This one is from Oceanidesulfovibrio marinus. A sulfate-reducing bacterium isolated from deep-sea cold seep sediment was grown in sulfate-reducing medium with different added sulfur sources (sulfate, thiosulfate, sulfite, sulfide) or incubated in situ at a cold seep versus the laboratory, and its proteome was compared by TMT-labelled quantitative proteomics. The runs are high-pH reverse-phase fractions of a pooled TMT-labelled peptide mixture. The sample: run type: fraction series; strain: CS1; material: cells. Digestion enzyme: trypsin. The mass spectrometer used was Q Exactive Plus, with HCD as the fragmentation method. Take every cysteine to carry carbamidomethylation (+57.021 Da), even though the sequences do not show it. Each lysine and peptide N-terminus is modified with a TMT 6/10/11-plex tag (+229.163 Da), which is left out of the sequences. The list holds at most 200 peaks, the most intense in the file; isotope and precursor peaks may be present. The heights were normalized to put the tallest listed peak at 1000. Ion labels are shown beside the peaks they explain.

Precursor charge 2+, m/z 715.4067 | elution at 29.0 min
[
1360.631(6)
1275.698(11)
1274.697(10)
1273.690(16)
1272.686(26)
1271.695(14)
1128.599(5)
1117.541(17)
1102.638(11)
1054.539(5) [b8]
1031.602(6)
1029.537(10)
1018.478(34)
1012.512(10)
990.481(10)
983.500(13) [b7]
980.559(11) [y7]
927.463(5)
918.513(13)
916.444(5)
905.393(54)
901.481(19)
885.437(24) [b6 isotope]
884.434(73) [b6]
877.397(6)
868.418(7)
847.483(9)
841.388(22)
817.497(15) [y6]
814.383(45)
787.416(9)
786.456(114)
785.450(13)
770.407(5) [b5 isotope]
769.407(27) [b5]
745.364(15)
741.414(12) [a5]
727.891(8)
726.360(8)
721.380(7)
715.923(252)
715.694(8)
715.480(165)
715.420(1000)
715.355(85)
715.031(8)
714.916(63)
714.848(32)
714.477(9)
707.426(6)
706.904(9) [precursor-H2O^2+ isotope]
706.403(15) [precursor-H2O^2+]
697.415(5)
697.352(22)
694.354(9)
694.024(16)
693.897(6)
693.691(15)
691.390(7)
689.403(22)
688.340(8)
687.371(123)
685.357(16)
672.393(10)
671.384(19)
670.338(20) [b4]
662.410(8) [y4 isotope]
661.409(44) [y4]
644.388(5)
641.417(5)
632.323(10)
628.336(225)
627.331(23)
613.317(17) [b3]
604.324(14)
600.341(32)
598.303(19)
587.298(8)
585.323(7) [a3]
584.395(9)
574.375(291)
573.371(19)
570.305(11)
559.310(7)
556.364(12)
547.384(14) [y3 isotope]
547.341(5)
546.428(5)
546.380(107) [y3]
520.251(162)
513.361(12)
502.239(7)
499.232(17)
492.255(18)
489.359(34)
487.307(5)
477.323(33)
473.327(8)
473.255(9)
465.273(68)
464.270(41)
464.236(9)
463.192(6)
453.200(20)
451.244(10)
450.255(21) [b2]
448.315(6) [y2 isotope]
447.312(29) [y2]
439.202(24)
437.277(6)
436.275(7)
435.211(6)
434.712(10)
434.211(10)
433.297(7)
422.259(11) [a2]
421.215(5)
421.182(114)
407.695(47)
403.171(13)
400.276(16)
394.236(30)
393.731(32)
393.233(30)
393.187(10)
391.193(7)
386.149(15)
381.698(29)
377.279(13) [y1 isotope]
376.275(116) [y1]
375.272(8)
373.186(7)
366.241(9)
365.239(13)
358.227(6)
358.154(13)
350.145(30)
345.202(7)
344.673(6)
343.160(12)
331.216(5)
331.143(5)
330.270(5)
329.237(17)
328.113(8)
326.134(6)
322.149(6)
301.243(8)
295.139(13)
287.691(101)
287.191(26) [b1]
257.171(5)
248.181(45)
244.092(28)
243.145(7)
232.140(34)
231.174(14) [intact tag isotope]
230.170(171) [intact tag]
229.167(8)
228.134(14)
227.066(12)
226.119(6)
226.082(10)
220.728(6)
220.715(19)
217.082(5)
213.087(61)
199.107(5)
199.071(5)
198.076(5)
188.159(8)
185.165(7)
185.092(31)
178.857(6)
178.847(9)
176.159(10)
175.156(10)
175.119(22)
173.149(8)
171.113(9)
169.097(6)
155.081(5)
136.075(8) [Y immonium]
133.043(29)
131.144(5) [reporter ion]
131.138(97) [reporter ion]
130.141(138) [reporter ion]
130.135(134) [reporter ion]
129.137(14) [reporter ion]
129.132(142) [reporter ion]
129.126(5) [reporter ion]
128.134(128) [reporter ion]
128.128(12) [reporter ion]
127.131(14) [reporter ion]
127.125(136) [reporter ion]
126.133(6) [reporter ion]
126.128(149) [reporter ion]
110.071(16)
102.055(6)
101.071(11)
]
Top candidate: GYYGVN[Deamidated]VAK (very high, 99%)
Elemental formula: C61[13C]8H106N12[15N]2O18
Theoretical neutral mass: 1428.8019 Da
Matched intensity: 28%
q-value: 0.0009
Observed mass: 1428.799 Da
Residues the ladder does not order: none